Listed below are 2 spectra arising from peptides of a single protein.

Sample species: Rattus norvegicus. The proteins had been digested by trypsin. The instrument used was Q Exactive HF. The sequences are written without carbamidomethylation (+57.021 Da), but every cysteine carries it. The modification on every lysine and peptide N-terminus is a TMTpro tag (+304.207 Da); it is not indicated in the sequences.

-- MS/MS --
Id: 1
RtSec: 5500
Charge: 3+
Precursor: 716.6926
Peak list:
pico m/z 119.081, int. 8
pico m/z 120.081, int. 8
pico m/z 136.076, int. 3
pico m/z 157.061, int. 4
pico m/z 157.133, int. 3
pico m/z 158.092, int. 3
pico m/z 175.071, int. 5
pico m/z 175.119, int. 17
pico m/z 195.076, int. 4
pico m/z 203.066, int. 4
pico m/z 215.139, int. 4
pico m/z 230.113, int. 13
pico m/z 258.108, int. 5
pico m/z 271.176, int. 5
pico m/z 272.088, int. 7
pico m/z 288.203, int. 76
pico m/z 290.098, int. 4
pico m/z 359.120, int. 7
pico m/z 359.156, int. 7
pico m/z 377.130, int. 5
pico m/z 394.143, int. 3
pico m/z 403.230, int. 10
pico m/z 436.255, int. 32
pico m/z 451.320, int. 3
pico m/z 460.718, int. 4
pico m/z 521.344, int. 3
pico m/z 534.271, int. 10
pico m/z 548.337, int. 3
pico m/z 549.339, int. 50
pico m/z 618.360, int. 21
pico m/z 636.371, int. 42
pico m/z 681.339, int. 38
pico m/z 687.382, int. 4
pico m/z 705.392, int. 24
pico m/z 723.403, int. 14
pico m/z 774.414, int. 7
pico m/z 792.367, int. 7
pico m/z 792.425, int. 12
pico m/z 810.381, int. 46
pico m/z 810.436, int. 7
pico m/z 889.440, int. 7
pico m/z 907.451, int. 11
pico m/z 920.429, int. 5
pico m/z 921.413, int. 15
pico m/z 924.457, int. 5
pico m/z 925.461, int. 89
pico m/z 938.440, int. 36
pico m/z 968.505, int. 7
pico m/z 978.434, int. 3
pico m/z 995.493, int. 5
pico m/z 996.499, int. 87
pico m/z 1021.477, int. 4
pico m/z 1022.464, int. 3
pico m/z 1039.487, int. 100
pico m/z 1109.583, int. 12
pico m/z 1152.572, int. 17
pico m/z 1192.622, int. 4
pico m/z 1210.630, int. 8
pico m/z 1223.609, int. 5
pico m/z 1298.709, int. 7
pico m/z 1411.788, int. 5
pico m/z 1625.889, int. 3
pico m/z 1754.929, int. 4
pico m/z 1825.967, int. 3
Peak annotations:
175.119 → y1 +R
288.203 → y2 +L
403.230 → y3 +D
534.271 → y4 +M
681.339 → y5 +F
810.381 → y6 +E
938.440 → y7 +Q
1039.487 → y8 +T
1152.572 → y9 +I
1223.609 → y10 +A
436.255 → b1 +M
549.339 → b2 +I
636.371 → b3 +S
723.403 → b4 +S
810.436 → b5 +S
925.461 → b6 +D
996.499 → b7 +A
1109.583 → b8 +I
1210.630 → b9 +T
158.092 → y1-NH3
271.176 → y2-NH3
792.367 → y6-H2O
920.429 → y7-H2O
921.413 → y7-NH3
460.718 → y7-H2O^2+
1021.477 → y8-H2O
1022.464 → y8-NH3
618.360 → b3-H2O
705.392 → b4-H2O
792.425 → b5-H2O
907.451 → b6-H2O
1192.622 → b9-H2O
521.344 → a2
968.505 → a7
157.061 → SS-H2O internal
175.071 → SS internal
203.066 → SD internal
215.139 → IT internal
230.113 → TQ internal
258.108 → QE internal
272.088 → SSD-H2O internal
290.098 → SSD internal
359.156 → TQE internal
377.130 → SSSD internal
394.143 → FMD internal
120.081 → immonium F
Candidate peptides: {"MISSSDAITQEFMDLR": 0.99}

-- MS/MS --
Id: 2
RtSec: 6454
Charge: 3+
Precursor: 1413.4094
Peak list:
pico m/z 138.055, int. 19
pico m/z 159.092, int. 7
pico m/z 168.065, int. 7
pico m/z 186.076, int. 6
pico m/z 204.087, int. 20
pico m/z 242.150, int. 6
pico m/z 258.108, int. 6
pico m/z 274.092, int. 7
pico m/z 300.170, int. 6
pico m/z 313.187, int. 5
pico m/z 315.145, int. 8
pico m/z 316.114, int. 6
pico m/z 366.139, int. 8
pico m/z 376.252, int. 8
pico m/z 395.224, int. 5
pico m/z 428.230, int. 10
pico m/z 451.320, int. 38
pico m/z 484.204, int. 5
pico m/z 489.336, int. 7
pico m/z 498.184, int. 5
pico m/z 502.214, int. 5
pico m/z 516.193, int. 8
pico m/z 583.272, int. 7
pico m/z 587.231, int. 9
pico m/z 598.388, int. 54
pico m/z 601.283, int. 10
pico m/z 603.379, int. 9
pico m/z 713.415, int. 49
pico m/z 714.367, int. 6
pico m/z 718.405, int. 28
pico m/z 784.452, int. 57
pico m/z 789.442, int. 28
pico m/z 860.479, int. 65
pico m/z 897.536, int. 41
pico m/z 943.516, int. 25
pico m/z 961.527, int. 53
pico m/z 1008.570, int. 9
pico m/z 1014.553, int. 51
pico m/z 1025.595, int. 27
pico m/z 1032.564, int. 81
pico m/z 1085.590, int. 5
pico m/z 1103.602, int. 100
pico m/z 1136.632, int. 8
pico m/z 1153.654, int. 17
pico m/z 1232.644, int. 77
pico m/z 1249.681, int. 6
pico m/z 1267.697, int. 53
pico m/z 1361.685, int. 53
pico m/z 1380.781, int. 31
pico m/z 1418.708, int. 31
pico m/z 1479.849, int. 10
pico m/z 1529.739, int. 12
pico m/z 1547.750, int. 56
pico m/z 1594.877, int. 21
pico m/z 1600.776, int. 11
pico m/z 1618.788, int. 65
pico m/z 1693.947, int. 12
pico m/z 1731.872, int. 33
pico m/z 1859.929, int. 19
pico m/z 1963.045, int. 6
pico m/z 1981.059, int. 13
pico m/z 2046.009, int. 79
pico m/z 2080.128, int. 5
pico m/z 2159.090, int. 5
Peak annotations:
451.320 → y1 +K
598.388 → y2 +F
713.415 → y3 +D
784.452 → y4 +A
897.536 → y5 +L
1025.595 → y6 +Q
1153.654 → y7 +Q
1267.697 → y8 +N
1380.781 → y9 +I
1479.849 → y10 +V
1594.877 → y11 +D
1693.947 → y12 +V
1981.059 → y15 +GTE
2080.128 → y16 +V
376.252 → b1 +A
489.336 → b2 +L
603.379 → b3 +N
718.405 → b4 +D
789.442 → b5 +A
860.479 → b6 +A
961.527 → b7 +T
1032.564 → b8 +A
1103.602 → b9 +A
1232.644 → b10 +E
1361.685 → b11 +E
1418.708 → b12 +G
1547.750 → b13 +E
1618.788 → b14 +A
1731.872 → b15 +L
1859.929 → b16 +Q
2046.009 → b17 +W
2159.090 → b18 +I
1008.570 → y6-NH3
1136.632 → y7-NH3
1249.681 → y8-H2O
1963.045 → y15-H2O
943.516 → b7-H2O
1014.553 → b8-H2O
1085.590 → b9-H2O
1529.739 → b13-H2O
1600.776 → b14-H2O
242.150 → LQ internal
258.108 → DAA internal
300.170 → WI internal
313.187 → ALQ internal
315.145 → QW internal
316.114 → EEG internal
428.230 → LQW internal
159.092 → immonium W
Candidate peptides: {"ALNDAATAAEEGEALQWIVGTEVDVINQQLADFK": 0.99}

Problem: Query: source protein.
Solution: Microtubule-actin cross-linking factor 1 (Macf1, D3ZHV2).